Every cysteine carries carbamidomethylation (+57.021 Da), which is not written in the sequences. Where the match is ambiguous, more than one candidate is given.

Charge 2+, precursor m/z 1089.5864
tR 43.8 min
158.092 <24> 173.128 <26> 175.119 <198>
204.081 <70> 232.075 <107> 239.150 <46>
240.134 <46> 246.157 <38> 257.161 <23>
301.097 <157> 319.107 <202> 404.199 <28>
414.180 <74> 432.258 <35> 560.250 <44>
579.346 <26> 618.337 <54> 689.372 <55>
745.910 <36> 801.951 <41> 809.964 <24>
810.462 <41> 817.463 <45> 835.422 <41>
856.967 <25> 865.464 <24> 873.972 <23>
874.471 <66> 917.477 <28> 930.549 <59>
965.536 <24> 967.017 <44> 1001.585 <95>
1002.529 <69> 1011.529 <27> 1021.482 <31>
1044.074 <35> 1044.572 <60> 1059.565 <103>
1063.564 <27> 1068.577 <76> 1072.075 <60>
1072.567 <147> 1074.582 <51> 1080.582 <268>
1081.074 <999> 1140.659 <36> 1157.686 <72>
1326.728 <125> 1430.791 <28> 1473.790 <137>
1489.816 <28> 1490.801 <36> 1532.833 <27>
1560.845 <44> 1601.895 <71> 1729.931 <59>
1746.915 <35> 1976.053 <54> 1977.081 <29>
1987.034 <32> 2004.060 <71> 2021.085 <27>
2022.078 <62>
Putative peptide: CASIQKFGERALKAWSVAR, probability 99%
Modifications: only the fixed ones
Chemical formula: C96H156N30O26S
Calculated monoisotopic mass: 2177.1528 Da
Mass error: +2.5 ppm
Intensity explained: 79%
Protein's organism: Bos taurus
Residues the ladder does not order: C1-A2, I4-Q5, G8-E9
Labelled peaks:
175.119: y1+ +R
246.157: y2+ +A
432.258: y4+ +SV
618.337: y5+ +W
689.372: y6+ +A
817.463: y7+ +K
930.549: y8+ +L
1001.585: y9+ +A
1157.686: y10+ +R
579.346: y10++
1490.801: y13+ +FGE
745.910: y13++
809.964: y14++ +K
232.075: b2+ +CA
319.107: b3+ +S
560.250: b5+ +IQ
835.422: b7+ +KF
1021.482: b9+ +GE
1489.816: b13+
1560.845: b14+ +A
1746.915: b15+ +W
873.972: b15++
917.477: b16++ +S
967.017: b17++ +V
2004.060: b18+ +A
1002.529: b18++
158.092: y1-NH3+
1140.659: y10-NH3+
1326.728: y12-NH3+
1473.790: y13-NH3+
1601.895: y14-NH3+
1729.931: y15-NH3+
865.464: y15-NH3++
965.536: y17-NH3++
301.097: b3-H2O+
414.180: b4-H2O+
1987.034: b18-NH3+
204.081: a2+
1532.833: a14+
1976.053: a18+
1080.582: prec-H2O++
1081.074: prec-NH3++
257.161: int QK
810.462: y14++ 13C

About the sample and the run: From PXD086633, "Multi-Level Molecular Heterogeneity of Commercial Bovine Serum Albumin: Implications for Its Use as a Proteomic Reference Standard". The biological material was derived from Bos taurus. Sample details: material: commercial serum albumin preparation; commercial source: Sigma-Aldrich; extract: reduced, carbamidomethylated, trypsin digest. The proteins underwent trypsin digestion. The spectra come from Q Exactive, and fragmentation was by HCD.